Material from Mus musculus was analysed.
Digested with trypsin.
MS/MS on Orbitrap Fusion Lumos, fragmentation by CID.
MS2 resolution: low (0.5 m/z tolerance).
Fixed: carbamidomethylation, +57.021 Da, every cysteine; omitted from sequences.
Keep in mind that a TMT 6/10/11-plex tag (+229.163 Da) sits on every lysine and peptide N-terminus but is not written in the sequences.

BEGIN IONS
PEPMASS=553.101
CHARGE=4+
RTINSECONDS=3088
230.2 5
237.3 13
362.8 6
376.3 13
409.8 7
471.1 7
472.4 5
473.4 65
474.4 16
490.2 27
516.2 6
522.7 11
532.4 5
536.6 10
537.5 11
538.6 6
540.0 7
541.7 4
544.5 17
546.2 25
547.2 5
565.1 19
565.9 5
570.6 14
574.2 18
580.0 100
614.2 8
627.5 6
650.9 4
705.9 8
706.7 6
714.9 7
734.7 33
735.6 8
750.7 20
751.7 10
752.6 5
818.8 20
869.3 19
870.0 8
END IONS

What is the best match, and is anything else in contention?
KKPNAPSGPATPK (secure)

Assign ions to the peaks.
y2 2+ 237.3 | y1 376.3 | y2 473.4 | y2 M+1 474.4 | b8 3+ 490.2 | b9 3+ 522.7 | b10 3+ 546.2 | b11 3+ 580.0 | b5 2+ 614.2 | y4-H2O 627.5 | b7 2+ 705.9 | b8 2+ 734.7 | b10 2+ 818.8 | b11 2+ 869.3

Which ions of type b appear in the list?
b5, b7, b8, b9, b10 and b11.

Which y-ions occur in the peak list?
y1 and y2.